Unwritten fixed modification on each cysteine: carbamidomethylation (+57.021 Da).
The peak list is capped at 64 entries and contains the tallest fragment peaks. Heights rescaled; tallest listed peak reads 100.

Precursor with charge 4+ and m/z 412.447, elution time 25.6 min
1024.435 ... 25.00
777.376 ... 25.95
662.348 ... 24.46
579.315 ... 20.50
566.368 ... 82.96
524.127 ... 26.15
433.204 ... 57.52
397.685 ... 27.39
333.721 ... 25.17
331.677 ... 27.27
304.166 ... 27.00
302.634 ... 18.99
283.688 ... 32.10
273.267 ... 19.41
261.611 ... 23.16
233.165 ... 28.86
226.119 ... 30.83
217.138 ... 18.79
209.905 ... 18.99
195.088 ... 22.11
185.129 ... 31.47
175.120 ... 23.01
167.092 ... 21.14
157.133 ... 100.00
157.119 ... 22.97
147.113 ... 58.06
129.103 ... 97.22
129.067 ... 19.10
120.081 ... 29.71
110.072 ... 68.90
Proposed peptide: ALMGHLSCDTKEER (firm, 99%)
Molecular formula: C66H111N21O24S2
Matched intensity: 39%
From protein: Apolipoprotein B-100 (APOB, P04114)
Taxon: Homo sapiens
Neutral mass: 1645.759 Da
Peak annotations:
mz,ion
110.072,H immonium
157.133,a2
175.120,y1
185.129,b2
304.166,y2
331.677,y5^2
433.204,y3
662.348,y5
777.376,y6
1024.435,y8

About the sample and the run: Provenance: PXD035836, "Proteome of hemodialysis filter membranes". Derived from Homo sapiens. The protein sample was treated with trypsin for digestion. Acquired with HCD fragmentation.